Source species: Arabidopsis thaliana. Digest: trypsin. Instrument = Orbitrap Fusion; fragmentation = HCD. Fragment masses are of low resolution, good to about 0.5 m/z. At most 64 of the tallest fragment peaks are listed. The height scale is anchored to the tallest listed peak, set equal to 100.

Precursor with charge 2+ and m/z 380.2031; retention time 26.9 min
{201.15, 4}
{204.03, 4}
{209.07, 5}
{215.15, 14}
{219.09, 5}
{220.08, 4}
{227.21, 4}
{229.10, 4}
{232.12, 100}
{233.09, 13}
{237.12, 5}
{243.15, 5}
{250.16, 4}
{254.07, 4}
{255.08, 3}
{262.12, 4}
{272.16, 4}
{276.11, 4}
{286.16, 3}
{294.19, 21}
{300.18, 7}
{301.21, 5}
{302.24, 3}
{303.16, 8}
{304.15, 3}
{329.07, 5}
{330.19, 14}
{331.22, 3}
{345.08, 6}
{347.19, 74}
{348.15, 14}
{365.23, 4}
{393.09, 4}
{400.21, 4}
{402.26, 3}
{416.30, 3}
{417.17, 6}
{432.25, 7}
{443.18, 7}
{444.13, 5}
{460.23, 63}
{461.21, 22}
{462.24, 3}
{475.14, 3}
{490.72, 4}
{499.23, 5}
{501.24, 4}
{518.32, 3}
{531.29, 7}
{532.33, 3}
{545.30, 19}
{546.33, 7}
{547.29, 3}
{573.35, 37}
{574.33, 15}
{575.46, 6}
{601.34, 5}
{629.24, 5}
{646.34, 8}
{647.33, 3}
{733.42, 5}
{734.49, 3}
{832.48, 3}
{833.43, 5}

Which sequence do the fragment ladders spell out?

Precursor (2+) at m/z 380.2031: neutral mass 758.392 Da.

y series, reading in from the C-terminus, initial value water plus a proton (19.018):
y2 232.12: +213.10 = a gap (could be G + R, or N + V, in either order)
y3 347.19: +115.07 = D
y4 460.23: +113.04 = L/I
y5 531.29: +71.06 = A
y6 646.34: +115.05 = D
Subtract the last y ion from the whole peptide (MH+): 113.06 = L/I

b series, read from the N-terminus, starting from a proton (1.007):
b2 229.10: +228.09 = a gap (could be D + L/I, or E + V, or M + P, or N + N, in either order)
b3 300.18: +71.08 = A

What the steps support is LDALD[213.10 Da]; they leave the rest open. L stands for leucine or isoleucine, which have the same mass.

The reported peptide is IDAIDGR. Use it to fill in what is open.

213.10 Da is GR, whose residues add up to 213.123.
The peptide's calculated mass is 758.392 Da.

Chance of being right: 99%
Peak identities: 232.12 is y2; 347.19 is y3; 460.23 is y4; 531.29 is y5; 646.34 is y6; 229.10 is b2; 300.18 is b3; 215.15 is y2-NH3; 330.19 is y3-NH3; 201.15 is a2; 272.16 is a3; 461.21 is y4 13C; 532.33 is y5 13C; 647.33 is y6 13C